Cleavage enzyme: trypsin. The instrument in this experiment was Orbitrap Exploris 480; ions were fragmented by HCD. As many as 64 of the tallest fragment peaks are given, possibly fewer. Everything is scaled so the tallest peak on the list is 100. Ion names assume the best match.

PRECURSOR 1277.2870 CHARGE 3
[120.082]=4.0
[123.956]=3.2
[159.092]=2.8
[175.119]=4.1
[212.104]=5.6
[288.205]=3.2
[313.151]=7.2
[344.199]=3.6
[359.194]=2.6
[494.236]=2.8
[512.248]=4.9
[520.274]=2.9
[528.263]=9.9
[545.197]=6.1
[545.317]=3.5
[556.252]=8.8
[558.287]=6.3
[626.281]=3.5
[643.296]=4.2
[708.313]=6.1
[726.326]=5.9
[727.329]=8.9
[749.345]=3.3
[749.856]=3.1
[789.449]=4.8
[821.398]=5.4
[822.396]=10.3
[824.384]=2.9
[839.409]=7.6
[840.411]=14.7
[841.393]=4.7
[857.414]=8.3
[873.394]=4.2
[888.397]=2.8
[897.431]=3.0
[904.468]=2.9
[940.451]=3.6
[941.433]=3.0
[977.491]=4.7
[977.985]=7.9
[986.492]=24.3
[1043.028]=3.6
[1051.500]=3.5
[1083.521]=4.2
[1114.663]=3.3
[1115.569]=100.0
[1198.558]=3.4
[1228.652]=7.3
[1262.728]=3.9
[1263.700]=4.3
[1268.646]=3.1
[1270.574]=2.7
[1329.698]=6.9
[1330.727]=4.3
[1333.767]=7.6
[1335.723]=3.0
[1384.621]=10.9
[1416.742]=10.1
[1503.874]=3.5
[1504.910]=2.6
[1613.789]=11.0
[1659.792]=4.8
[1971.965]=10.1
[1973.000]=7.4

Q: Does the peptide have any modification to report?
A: No, none.

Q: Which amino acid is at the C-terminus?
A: R = arginine.

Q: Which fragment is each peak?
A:
175.119 → y_1 +R
288.205 → y_2 +L
789.449 → y_7
904.468 → y_8 +D
1115.569 → y_10 +PN
558.287 → y_10++
1228.652 → y_11 +I
1329.698 → y_12 +T
1416.742 → y_13 +S
1971.965 → y_18
986.492 → y_18++
1043.028 → y_19++ +I
1659.792 → y_30++
212.104 → b_2 +NP
512.248 → b_5 +NSV
626.281 → b_6 +N
727.329 → b_7 +T
840.411 → b_8 +L
897.431 → b_9 +G
1083.521 → b_10 +W
1198.558 → b_11 +D
1384.621 → b_13 +AD
977.491 → y_18-H2O++
977.985 → y_18-NH3++
494.236 → b_5-H2O
822.396 → b_8-H2O
313.151 → int. PNT
556.252 → int. PNTGW
120.082 → imm F
159.092 → imm W

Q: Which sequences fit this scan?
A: {"NPNSVNTLGWDADLFTIPNTGWSTIPNDETSAILR": "90%"}

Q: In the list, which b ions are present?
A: b2, b5, b6, b7, b8, b9, b10, b11 and b13.